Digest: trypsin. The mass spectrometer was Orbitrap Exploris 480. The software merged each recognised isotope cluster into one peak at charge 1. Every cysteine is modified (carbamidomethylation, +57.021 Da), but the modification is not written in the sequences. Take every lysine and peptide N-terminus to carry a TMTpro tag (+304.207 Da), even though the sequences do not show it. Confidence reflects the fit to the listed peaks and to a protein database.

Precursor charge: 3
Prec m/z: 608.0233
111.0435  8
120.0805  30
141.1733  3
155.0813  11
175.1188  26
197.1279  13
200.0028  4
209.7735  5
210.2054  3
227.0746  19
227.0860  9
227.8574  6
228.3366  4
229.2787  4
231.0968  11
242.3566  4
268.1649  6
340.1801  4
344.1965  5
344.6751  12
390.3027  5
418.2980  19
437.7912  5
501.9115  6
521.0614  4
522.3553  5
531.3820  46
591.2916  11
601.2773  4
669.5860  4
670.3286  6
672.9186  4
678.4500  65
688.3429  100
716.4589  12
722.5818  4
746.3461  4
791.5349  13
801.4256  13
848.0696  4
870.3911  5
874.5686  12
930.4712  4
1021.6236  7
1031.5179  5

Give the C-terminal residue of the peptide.
It is arginine (R).

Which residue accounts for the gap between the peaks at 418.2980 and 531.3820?
It works out to 113.0840, which fits leucine or isoleucine (L/I) (residue mass 113.0841).

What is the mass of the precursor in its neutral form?
From (m/z − 1.00728) × 3 we get 1821.048 Da.

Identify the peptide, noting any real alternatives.
LIFITELPGIMDR (99%)

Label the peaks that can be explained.
175.1188 [y(1)] | 591.2916 [y(5)] | 688.3429 [y(6)] | 344.6751 [y(6)++] | 801.4256 [y(7)] | 930.4712 [y(8)] | 1031.5179 [y(9)] | 418.2980 [b(1)] | 531.3820 [b(2)] | 678.4500 [b(3)] | 791.5349 [b(4)] | 1021.6236 [b(6)] | 670.3286 [y(6)-H2O] | 874.5686 [b(5)-H2O] | 390.3027 [a(1)] | 155.0813 [int(PG)] | 231.0968 [int(TE)] | 268.1649 [int(LPG)] | 120.0805 [immonium F]

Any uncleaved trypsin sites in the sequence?
Zero missed sites.

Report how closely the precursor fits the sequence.
Error +4.7 ppm vs. calculated m/z 608.0204.

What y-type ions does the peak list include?
y1, y5, y6, y7, y8 and y9.

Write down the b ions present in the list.
b1, b2, b3, b4 and b6.